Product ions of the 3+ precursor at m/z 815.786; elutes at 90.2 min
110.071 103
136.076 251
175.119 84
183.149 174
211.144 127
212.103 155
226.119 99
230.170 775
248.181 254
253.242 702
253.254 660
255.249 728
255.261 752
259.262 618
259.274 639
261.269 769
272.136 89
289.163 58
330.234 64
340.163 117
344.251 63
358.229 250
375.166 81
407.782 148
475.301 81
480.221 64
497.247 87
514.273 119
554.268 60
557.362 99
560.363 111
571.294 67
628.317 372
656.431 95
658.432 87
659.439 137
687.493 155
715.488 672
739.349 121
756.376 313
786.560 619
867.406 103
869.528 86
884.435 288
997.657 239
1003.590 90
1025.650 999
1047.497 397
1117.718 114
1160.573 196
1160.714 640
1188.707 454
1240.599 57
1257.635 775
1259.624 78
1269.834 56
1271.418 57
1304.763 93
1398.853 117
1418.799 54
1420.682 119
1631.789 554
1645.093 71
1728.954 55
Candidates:
- [TMT6plex]-QK[TMT6plex]VPNYPLYQQGGPQNR (firm, 99%)
Mods: a TMT 6/10/11-plex tag on the N-terminus and a TMT 6/10/11-plex tag on K2
Monoisotopic mass: 2444.3330 Da
Explained intensity: 59%
Backbone bonds with an ion: 14 of 16
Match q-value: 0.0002
Precursor neutral mass: 2444.336 Da
Stretches of unproven order: P4-N5, P14-Q15
Peak assignments: 136.076 immonium Y, 175.119 y1, 183.149 internal PL-28, 211.144 internal PL, 212.103 internal PN, 226.119 internal PQ, 230.170 tag ion, 272.136 y2-17, 289.163 y2, 330.234 a1, 340.163 internal PQN, 358.229 b1, 375.166 internal PNY, 407.782 b3^2, 497.247 y4-17, 514.273 y4, 554.268 y5-17, 571.294 y5, 628.317 y6, 687.493 a2, 715.488 b2, 739.349 y7-17, 756.376 y7, 786.560 a3, 867.406 y8-17, 884.435 y8, 997.657 a5, 1025.650 b5, 1047.497 y9, 1160.573 y10, 1160.714 a6, 1188.707 b6, 1240.599 y11-17, 1257.635 y11, 1398.853 b8, 1631.789 y14

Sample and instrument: The sample material stems from Mytilus galloprovincialis. Protein extraction, acetone precipitation, TCEP reduction, iodoacetamide alkylation, trypsin digestion, TMT10plex labelling, multiplexing and pre-fractionation into 8 fractions; LC-ESI-MS/MS on an LTQ Orbitrap Elite. Conditions of this sample: material: oocytes; multiplexed conditions: seawater control, DMSO 1.5 M, ethylene glycol 1.5 M, each cryoprotectant with flash freezing or monitored slow freezing; fraction: 6. Digestion: trypsin. The peptides were measured on LTQ Orbitrap Elite.